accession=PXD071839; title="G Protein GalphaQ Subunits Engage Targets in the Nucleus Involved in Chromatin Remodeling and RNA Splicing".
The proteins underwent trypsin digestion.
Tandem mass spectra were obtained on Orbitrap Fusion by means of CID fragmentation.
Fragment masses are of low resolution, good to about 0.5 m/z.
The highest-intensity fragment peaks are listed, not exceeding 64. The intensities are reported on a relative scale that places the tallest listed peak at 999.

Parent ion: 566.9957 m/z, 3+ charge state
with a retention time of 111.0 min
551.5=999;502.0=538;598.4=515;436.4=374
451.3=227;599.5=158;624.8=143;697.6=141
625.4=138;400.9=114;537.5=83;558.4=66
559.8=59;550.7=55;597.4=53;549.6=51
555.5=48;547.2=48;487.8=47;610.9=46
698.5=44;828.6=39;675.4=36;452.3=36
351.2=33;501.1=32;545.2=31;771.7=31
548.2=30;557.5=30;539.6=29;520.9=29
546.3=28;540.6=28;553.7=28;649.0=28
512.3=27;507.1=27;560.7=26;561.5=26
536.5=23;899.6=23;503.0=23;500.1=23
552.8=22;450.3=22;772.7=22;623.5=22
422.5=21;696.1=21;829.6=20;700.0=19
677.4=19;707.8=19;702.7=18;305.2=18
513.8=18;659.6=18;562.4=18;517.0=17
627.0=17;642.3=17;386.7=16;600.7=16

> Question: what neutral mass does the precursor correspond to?
The expression (m/z − 1.00728) × 3 evaluates to 1697.965 Da.

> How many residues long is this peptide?
Number of residues: 10.

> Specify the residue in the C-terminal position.
Lysine (K).

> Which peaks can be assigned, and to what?
451.3: y1 +K(tmtpro); 598.4: y2 +F; 697.6: y3 +V; 828.6: y4 +M; 899.6: y5 +A; 450.3: y5++; 400.9: b5++; 436.4: b6++ +A; 502.0: b7++ +M; 551.5: b8++ +V; 624.8: b9++ +F; 452.3: y1 isotope; 599.5: y2 isotope; 698.5: y3 isotope; 829.6: y4 isotope

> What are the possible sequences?
(tmtpro)-AHGMVAMVFK(tmtpro)
Confidence: 0.99
Runners-up: n/a

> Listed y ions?
y1, y2, y3, y4 and y5.

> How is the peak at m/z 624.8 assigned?
Identity of m/z 624.8: b9++ - the first 9 residues (AHGMVAMVF), charge 2+.

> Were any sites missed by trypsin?
The peptide contains none.